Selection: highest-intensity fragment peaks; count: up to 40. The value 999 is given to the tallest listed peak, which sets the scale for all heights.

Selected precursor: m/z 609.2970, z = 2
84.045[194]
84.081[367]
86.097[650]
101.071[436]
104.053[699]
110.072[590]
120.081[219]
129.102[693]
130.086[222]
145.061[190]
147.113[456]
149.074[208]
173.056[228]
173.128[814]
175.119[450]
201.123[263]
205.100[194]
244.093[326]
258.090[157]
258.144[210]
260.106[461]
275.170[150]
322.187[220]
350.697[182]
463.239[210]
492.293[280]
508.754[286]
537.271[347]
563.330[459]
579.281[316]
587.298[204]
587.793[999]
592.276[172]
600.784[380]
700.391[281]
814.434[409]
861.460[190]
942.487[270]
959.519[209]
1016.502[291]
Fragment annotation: 84.045 immonium Q-NH3, 101.071 immonium Q, 104.053 immonium M, 110.072 immonium H, 120.081 immonium F, 145.061 b_1, 175.119 y_1, 258.090 b_2-H2O, 322.187 y_2, 350.697 y_6++, 463.239 y_8-NH3++, 492.293 y_4, 537.271 y_9++, 563.330 y_5, 600.784 precursor-NH3++, 700.391 y_6, 814.434 y_7, 942.487 y_8
Best candidate: (carb)-TMQNHAAVFR
Probability correct: 90%
Modifications: carbamylation on the N-terminus
Formula: C51H80N18O15S
Calculated monoisotopic mass: 1216.5771 Da
Precursor mass error: +1.9 ppm
Bonds covered: 8 of 9
Protein match: succinate dehydrogenase (NEMVEDRAFT_v1g113343, A7SCJ3)
Organism: Nematostella vectensis
Order taken from the database: A7-V8

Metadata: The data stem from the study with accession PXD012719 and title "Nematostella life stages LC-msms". This sample is of Nematostella vectensis origin. Digestion protease: trypsin. MS instrument: Q Exactive | fragmentation: HCD.